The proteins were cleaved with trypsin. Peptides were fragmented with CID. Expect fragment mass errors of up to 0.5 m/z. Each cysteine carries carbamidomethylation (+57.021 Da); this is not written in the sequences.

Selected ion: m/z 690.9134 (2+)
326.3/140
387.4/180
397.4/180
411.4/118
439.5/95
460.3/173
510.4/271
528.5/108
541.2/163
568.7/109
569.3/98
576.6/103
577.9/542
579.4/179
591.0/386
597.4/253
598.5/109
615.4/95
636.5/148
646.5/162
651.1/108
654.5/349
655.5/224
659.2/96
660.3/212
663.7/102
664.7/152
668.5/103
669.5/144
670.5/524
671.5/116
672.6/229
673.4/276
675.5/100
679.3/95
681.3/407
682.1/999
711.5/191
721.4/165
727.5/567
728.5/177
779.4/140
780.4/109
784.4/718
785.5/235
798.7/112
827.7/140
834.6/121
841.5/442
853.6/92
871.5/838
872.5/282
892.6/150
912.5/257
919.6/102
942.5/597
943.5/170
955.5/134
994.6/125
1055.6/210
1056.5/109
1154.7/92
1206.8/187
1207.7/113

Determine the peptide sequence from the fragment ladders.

The precursor at m/z 690.9134 with charge 2+ has a neutral mass of 1379.812 Da.

Starting from water plus a proton (19.018), the y series reads from the C-terminus:
y? 387.4: +368.4 = residues not identified by this step
y? 670.5: +283.1 = a gap that fits P + W (order open)
y? 727.5: +57.0 = G
y? 784.4: +56.9 = G
y? 871.5: +87.1 = S
y? 942.5: +71.0 = A
y? 1055.6: +113.1 = L/I
y? 1154.7: +99.1 = V
Delta (MH+ - last y): 226.1 = a gap that fits E + P, or L/I + L/I (order open)

Take a proton (1.007) as the start and read the b series from the N-terminus:
b? 326.3: +325.3 = residues not identified by this step
b? 439.5: +113.2 = L/I
b? 510.4: +70.9 = A
b? 597.4: +87.0 = S
b? 654.5: +57.1 = G
b? 711.5: +57.0 = G
b? 994.6: +283.1 = a gap that fits P + W (order open)
b? 1206.8: +212.2 = a gap that fits D + P, or L/I + V (order open)
MH+ - H2O - last b ion: 156.0 = R

The steps fix [226.1 Da]VLASGG[283.1 Da][212.2 Da]R, where a mass stands for residues that they leave open. L is written for L/I.

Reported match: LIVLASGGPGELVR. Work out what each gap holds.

The gap of 226.1 is LI, calculated 226.168.
The gap of 283.1 is PGE, calculated 283.117.
The gap of 212.2 is LV, calculated 212.152.
Peptide mass: 1379.814 Da (calculated).

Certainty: confident
Peak labels:
m/z 387.4: y3
m/z 670.5: y6
m/z 727.5: y7
m/z 784.4: y8
m/z 871.5: y9
m/z 942.5: y10
m/z 1055.6: y11
m/z 528.5: y11(2+)
m/z 1154.7: y12
m/z 577.9: y12(2+)
m/z 326.3: b3
m/z 439.5: b4
m/z 510.4: b5
m/z 597.4: b6
m/z 654.5: b7
m/z 711.5: b8
m/z 994.6: b11
m/z 1206.8: b13
m/z 579.4: b6-18
m/z 636.5: b7-18
m/z 411.4: a4
m/z 682.1: parent-18(2+)
m/z 598.5: b6+i
m/z 671.5: y6+i
m/z 728.5: y7+i
m/z 785.5: y8+i
m/z 872.5: y9+i
m/z 943.5: y10+i
m/z 1056.5: y11+i
m/z 1207.7: b13+i